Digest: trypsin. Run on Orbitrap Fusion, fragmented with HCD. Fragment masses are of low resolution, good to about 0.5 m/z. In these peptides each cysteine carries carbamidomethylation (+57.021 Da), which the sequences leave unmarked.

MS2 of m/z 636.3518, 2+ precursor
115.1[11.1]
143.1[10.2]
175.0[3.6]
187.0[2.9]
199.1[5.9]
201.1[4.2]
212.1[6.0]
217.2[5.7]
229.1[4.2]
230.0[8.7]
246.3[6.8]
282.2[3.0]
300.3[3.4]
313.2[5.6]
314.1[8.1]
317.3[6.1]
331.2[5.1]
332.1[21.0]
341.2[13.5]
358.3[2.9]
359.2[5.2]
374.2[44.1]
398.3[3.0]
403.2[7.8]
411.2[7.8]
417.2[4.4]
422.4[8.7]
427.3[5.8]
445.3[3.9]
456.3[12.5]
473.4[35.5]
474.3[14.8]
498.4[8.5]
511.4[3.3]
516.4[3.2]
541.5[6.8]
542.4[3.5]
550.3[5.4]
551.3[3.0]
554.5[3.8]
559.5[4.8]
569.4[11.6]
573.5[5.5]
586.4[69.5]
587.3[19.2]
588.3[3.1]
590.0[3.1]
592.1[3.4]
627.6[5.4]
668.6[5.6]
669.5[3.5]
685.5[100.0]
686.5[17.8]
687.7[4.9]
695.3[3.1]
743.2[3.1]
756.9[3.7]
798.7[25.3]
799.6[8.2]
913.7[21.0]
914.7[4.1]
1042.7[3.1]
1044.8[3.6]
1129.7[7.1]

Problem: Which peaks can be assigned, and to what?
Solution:
246.3  y(2) +AR
317.3  y(3) +A
374.2  y(4) +G
473.4  y(5) +V
586.4  y(6) +I
685.5  y(7) +V
798.7  y(8) +I
913.7  y(9) +D
1042.7  y(10) +E
1129.7  y(11) +S
143.1  b(2) +AA
230.0  b(3) +S
359.2  b(4) +E
474.3  b(5) +D
300.3  y(3)-NH3
212.1  b(3)-H2O
341.2  b(4)-H2O
115.1  a(2)
331.2  a(4)
456.3  y(5)-NH3 or b(5)-H2O
569.4  y(6)-NH3 or b(6)-H2O
627.6  p-H2O^2
686.5  y(7) 13C
914.7  y(9) 13C

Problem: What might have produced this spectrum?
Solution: AASEDIVIVGAAR
Conf.: almost certain

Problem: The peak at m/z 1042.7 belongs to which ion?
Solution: Ion: y(10). m/z: 1042.7. Corresponds to the last 10 residues (EDIVIVGAAR), charge 1+.

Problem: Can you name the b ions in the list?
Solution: b2, b3, b4 and b5.

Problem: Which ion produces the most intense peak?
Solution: mz=685.5; ion=y(7); description=the last 7 residues (VIVGAAR), charge 1+